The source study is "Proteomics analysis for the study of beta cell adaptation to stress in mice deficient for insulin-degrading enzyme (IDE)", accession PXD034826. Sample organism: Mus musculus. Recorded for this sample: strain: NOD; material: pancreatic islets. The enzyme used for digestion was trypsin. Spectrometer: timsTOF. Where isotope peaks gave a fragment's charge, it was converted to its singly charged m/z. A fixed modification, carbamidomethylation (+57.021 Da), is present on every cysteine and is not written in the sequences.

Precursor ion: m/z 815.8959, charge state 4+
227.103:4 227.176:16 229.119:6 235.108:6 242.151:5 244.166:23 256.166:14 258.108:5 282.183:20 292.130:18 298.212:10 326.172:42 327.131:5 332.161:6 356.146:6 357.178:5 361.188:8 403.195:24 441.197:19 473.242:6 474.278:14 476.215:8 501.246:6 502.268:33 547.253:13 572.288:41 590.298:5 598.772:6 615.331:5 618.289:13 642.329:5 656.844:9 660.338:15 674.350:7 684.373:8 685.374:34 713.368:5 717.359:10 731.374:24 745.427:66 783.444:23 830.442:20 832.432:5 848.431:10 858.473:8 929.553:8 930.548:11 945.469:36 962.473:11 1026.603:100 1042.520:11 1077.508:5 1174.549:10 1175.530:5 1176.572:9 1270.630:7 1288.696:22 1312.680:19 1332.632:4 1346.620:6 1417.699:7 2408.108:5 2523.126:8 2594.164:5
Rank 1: LLAAGQLADALSQFHAAVDGDPDNYIAYYR and a sodium ion in place of a proton (+21.982 Da), position not fixed by the fragments
Match confidence: tentative
Runners-up: none in contention
Peak labels:
| m/z | ion |
|---|---|
| 501.246 | y3 +YYR |
| 572.288 | y4 +A |
| 685.374 | y5 +I |
| 848.431 | y6 +Y |
| 962.473 | y7 +N |
| 1077.508 | y8 +D |
| 1174.549 | y9 +P |
| 1346.620 | y11 +GD |
| 2408.108 | y21 |
| 2523.126 | y22 +D |
| 2594.164 | y23 +A |
| 227.176 | b2 +LL |
| 298.212 | b3 +A |